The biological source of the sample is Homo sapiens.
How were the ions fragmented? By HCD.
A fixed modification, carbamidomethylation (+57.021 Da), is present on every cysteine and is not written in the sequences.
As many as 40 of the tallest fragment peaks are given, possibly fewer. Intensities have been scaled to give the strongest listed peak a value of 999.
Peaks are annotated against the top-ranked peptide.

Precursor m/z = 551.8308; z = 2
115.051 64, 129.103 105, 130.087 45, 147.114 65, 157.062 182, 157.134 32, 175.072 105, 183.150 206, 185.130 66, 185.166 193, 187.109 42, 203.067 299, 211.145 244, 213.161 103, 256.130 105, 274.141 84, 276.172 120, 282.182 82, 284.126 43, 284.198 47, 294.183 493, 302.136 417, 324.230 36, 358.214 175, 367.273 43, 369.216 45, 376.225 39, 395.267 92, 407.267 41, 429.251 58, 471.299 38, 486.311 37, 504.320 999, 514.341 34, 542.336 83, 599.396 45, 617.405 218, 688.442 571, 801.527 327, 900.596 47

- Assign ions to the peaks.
  147.114,y_1
294.183,y_2
407.267,y_3
504.320,y_4
617.405,y_5
688.442,y_6
801.527,y_7
900.596,y_8
203.067,b_2
302.136,b_3
129.103,y_1-H2O
130.087,y_1-NH3
276.172,y_2-H2O
486.311,y_4-H2O
284.126,b_3-H2O
175.072,a_2
274.141,a_3
157.134,int(LA-CO)
183.150,int(LP-CO)
185.130,int(LA)
185.166,int(VL-CO)
211.145,int(LP)
213.161,int(VL)
282.182,int(ALP)
284.198,int(VLA)
324.230,int(LPI)
358.214,int(PIF)
395.267,int(LALP)
471.299,int(LPIF)

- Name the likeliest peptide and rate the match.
  SDVLALPIFK
Chance of being right: 99%
Lower-ranked matches: none found

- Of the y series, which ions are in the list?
  y1, y2, y3, y4, y5, y6, y7 and y8.